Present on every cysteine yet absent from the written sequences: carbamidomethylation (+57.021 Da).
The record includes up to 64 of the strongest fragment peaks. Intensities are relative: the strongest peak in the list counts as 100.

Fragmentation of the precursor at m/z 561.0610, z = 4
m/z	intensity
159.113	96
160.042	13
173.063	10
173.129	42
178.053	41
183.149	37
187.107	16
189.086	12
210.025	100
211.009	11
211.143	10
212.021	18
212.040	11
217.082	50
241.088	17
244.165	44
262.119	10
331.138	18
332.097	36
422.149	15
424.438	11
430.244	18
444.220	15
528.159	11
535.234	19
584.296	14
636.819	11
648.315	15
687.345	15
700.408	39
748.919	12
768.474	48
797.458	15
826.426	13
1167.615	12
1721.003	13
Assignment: FNCLIPPPSGYKVPIKWPK, 90%
Mods: only the fixed ones; Elemental formula: C109H165N25O24S; Calculated monoisotopic mass: 2240.2180 Da; Explained intensity: 25%; Bond coverage: 8 of 18; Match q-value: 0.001; Source protein: Probable methyltransferase PMT8 (At1g04430, Q940J9); Residues: 129-147; Species: Arabidopsis thaliana; Order not fixed by the main ion series: F1-N2, P8-V13, P14-K16, P18-K19
Peak annotations: [(244.165, "y2+"), (262.119, "b2+"), (422.149, "b3+"), (430.244, "y3+"), (535.234, "b4+"), (648.315, "b5+"), (700.408, "y12++"), (768.474, "y6+"), (797.458, "y14++")]

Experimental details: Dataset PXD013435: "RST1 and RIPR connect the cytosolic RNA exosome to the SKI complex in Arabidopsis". In terms of species, the sample is from Arabidopsis thaliana. Experimental condition: strain: Col-0; material: flower buds. Proteolysis: trypsin. Instrument | Q Exactive.